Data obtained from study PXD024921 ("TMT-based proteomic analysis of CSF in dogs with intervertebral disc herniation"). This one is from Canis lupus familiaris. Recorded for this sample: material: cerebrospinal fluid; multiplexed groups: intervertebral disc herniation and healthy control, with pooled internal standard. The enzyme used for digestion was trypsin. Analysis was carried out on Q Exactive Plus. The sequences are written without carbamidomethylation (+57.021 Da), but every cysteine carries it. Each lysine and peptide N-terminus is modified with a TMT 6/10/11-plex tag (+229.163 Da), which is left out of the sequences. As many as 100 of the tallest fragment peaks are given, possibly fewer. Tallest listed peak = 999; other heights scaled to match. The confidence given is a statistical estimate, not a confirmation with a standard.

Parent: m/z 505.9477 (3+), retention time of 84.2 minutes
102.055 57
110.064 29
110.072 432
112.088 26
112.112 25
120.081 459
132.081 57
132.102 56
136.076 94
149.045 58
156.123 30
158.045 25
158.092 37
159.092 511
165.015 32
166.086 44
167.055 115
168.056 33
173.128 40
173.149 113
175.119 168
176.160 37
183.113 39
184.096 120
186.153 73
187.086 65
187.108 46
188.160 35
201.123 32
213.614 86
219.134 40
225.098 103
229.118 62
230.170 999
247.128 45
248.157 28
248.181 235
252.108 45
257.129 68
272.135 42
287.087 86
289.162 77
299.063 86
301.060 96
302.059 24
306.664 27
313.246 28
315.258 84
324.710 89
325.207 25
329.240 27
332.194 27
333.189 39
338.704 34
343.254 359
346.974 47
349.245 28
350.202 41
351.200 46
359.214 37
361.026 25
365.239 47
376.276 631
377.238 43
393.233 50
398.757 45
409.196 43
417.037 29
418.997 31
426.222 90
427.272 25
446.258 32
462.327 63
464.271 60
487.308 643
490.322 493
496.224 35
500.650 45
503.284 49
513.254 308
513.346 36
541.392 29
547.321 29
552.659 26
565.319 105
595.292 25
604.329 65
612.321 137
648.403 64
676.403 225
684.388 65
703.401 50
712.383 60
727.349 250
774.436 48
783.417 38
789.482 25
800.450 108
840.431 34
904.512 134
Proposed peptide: LFWLDVSHNR
Match confidence: firm, 99%
Not ruled out: n/a
Modifications: only the fixed ones; Elemental formula: C68[13C]4H107N18[15N]O17; Calculated mass: 1514.8197 Da; Mass error: +1.0 ppm; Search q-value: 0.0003; Precursor neutral mass: 1514.821 Da
What each peak is:
cleaved tag: 230.170
W immonium: 159.092
b2: 490.322
F immonium: 120.081
H immonium: 110.072
b1: 343.254
y4: 513.254
y6: 727.349
b3: 676.403
y1: 175.119
y5: 612.321
b5: 904.512
internal SH: 225.098
y3: 426.222
y3++: 213.614
a1: 315.258
y2: 289.162
y4++: 257.129
a3: 648.403
a2: 462.327
internal LD: 229.118
internal VS: 187.108
internal HN: 252.108
y3-NH3: 409.196
y2-NH3: 272.135
y1-NH3: 158.092
y4-NH3: 496.224
y7: 840.431
internal LD-CO: 201.123
y5++: 306.664
R-NH3 immonium: 112.088
y5-NH3: 595.292
b4: 789.482